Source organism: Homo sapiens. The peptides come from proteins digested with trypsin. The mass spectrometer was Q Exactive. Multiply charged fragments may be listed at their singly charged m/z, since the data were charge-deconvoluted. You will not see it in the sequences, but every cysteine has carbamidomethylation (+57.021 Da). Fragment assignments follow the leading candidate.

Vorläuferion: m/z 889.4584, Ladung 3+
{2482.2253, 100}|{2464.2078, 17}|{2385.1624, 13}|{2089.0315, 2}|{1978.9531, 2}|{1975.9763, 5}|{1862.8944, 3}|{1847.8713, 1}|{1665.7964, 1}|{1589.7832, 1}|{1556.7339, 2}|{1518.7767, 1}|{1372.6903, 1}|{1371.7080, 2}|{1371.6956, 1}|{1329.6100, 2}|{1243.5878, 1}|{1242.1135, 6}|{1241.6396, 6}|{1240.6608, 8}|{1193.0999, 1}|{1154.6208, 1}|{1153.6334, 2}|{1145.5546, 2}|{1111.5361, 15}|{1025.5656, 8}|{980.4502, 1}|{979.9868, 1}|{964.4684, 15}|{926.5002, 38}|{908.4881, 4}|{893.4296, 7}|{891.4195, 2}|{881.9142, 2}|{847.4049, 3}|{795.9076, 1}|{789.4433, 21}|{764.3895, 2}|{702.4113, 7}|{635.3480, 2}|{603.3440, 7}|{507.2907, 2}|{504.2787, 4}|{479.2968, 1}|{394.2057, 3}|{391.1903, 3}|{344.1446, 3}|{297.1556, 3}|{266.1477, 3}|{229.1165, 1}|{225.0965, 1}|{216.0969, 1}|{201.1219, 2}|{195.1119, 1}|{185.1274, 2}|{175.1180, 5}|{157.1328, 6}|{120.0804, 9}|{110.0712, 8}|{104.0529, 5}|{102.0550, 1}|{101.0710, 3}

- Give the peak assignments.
  175.12 -> y1 +R, 391.19 -> y3 +SE, 504.28 -> y4 +L, 603.34 -> y5 +V, 702.41 -> y6 +V, 789.44 -> y7 +S, 926.50 -> y8 +H, 1025.57 -> y9 +V, 1153.63 -> y10 +Q, 1240.66 -> y11 +S, 1371.71 -> y12 +M, 1518.78 -> y13 +F, 1589.78 -> y14 +A, 1847.87 -> y16 +EE, 1975.98 -> y17 +Q, 2089.03 -> y18 +L, 2385.16 -> y21 +PAQ, 1193.10 -> y21 2+, 2482.23 -> y22 +P, 1241.64 -> y22 2+, 185.13 -> b2 +AI, 908.49 -> y8-H2O, 979.99 -> y17-NH3 2+, 2464.21 -> y22-H2O, 157.13 -> a2, 195.11 -> int. PP, 201.12 -> int. LS, 216.10 -> int. SQ, 225.10 -> int. HS, 266.15 -> int. PPA, 297.16 -> int. PAQ, 394.21 -> int. PPAQ, 507.29 -> int. PPAQL, 635.35 -> int. PPAQLQ, 101.07 -> imm. Q, 102.06 -> imm. E, 104.05 -> imm. M, 110.07 -> imm. H, 120.08 -> imm. F

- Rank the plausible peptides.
  - AIPPAQLQEEAFMSQVHSVVLSER - 99%

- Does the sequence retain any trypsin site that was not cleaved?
  None present.